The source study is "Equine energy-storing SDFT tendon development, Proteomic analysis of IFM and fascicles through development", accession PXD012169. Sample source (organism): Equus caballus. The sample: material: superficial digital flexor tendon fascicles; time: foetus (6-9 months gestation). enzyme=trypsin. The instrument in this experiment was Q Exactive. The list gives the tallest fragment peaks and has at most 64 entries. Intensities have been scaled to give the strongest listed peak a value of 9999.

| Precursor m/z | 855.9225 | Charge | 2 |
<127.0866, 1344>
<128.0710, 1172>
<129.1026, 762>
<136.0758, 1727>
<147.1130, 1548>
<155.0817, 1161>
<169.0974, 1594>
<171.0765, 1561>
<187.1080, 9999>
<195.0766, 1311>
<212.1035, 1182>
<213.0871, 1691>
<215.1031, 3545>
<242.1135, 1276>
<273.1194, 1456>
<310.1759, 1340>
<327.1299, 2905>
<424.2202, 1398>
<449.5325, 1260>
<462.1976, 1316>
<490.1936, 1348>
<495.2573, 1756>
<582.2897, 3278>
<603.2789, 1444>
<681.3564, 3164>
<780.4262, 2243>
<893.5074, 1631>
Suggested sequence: DVNPDNYLVVSANYK
Certainty: 99%
Modified residues: none; Molecular formula: C76H115N19O26; Calculated mass: 1709.8261 Da; Matched intensity: 78%; Backbone bonds with an ion: 9 of 14; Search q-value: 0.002; Protein match: Growth arrest specific 2 (GAS2, A0A3Q2H4D9); Location: 293-307; Neutral mass: 1709.830 Da; Order taken from the database: D1-V2, N3-Y7
Labelled peaks: y1-H2O = 129.1026, immonium Y = 136.0758, y1 = 147.1130, a2 = 187.1080, int(NP) = 212.1035, int(PD) = 213.0871, b2 = 215.1031, int(SAN) = 273.1194, y2 = 310.1759, int(NPD) = 327.1299, y3 = 424.2202, int(PDNY) = 490.1936, y4 = 495.2573, y5 = 582.2897, int(PDNYL) = 603.2789, y6 = 681.3564, y7 = 780.4262, y8 = 893.5074